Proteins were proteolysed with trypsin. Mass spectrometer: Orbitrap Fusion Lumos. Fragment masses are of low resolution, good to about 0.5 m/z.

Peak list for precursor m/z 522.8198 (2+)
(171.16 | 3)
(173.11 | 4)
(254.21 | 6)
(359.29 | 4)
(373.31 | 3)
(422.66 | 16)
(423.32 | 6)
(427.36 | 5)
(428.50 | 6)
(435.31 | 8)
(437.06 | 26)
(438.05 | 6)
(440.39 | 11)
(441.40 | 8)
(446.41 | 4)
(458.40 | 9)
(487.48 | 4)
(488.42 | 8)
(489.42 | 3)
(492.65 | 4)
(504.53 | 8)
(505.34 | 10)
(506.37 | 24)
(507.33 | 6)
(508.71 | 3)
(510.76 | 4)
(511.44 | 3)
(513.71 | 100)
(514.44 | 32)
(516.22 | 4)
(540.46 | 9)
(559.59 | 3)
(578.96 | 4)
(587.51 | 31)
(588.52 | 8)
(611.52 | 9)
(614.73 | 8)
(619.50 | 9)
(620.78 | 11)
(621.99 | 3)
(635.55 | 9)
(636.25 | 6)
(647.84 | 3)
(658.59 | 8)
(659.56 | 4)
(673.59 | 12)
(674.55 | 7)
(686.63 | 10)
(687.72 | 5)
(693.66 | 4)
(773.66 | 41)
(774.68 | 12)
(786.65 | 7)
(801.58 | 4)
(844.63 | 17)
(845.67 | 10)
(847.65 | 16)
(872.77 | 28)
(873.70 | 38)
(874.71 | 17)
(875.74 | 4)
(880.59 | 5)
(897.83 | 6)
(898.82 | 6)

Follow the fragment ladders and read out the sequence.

Taking the precursor at m/z 522.8198 with its charge of 2+, we get a neutral mass of 1043.625 Da.

y ladder (C-terminus first), start = water + proton (19.018):
y 373.31: +354.29 = unidentified residues
y 488.42: +115.11 = D
y 587.51: +99.09 = V
y 686.63: +99.12 = V
y 773.66: +87.03 = S
y 872.77: +99.11 = V
Interval from the last y ion to the full peptide (MH+): 171.86 = a gap consistent with A + T, or D + G

b series (read from the N-terminus; start 1.007, a proton):
b 359.29: +358.28 = unidentified residues
b 458.40: +99.11 = V
b 898.82: +440.42 = unidentified residues
Subtract the last b ion from the whole peptide (MH+, less water): 127.80 = K/Q

From b 898.82, y 373.31 and the neutral mass: 226.49 = a gap consistent with E + P, or L/I + L/I

Together the steps give [171.86]VSVVD[226.49](K/Q), with each open stretch written as its mass.

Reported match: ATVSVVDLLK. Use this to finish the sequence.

171.86 = AT (calculated 172.085)
226.49 = LL (calculated 226.168)
Its calculated mass is 1043.623 Da, and the precursor gives 1043.625.

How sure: 0.99
Peak assignments: 373.31 = y3 | 488.42 = y4 | 587.51 = y5 | 686.63 = y6 | 773.66 = y7 | 872.77 = y8 | 437.06 = y8^2 | 487.48 = y9^2 | 359.29 = b4 | 458.40 = b5 | 898.82 = b9 | 254.21 = b3-H2O | 440.39 = b5-H2O | 880.59 = b9-H2O | 513.71 = precursor-H2O^2 | 489.42 = y4 iso1 | 588.52 = y5 iso1 | 687.72 = y6 iso1 | 774.68 = y7 iso1